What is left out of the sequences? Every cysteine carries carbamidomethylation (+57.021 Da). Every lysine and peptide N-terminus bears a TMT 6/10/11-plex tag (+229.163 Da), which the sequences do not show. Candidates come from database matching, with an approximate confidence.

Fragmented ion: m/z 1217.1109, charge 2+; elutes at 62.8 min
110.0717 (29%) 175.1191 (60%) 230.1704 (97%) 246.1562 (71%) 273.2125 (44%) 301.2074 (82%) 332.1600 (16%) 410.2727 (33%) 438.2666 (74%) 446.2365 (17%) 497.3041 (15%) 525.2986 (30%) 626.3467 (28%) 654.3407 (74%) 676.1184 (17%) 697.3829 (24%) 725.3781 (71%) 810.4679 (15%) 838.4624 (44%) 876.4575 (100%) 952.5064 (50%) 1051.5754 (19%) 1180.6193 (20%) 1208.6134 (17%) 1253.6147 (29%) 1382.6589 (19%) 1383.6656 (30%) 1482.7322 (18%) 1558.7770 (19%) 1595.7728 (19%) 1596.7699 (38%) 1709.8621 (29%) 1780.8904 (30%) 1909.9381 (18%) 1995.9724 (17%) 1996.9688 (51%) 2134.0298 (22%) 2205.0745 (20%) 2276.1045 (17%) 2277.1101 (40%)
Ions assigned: 110.0717 imm H | 175.1191 y1 | 230.1704 cleaved tag | 246.1562 y2 | 273.2125 a1 | 301.2074 b1 | 332.1600 internal-PFS | 410.2727 a2 | 438.2666 b2 | 446.2365 y4 | 497.3041 a3 | 525.2986 b3 | 626.3467 a4 | 654.3407 b4 | 697.3829 a5 | 725.3781 b5 | 810.4679 a6 | 838.4624 b6 | 876.4575 y8 | 952.5064 b7 | 1051.5754 b8 | 1180.6193 b9 | 1208.6134 prec-NH3 2+ | 1253.6147 y11 | 1382.6589 y12 | 1383.6656 y12 isotope | 1595.7728 y14 | 1995.9724 y18
Best match: AHSEAINVEFTEPFSVAEAR, 99%
Monoisotopic mass: 2432.2175 Da
Intensity explained: 78%
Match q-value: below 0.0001
Protein: Aspartate-semialdehyde dehydrogenase (asd, Q31M41)
Protein positions: 251-270
Observed mass: 2432.207 Da
Stretches of unproven order: F10-E12, P13-V16, A17-E18

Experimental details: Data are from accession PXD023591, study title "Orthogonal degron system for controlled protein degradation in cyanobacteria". Source organism: Synechococcus elongatus PCC 7942 = FACHB-805. Recorded for this sample: strain: PCC 7942; method: TMT labelling, nanoLC-MS/MS Q Exactive HF-X, HCD DDA; mixed conditions: uninduced, 2 h induced, 4 h induced degron system (3 replicates each). Enzyme: trypsin.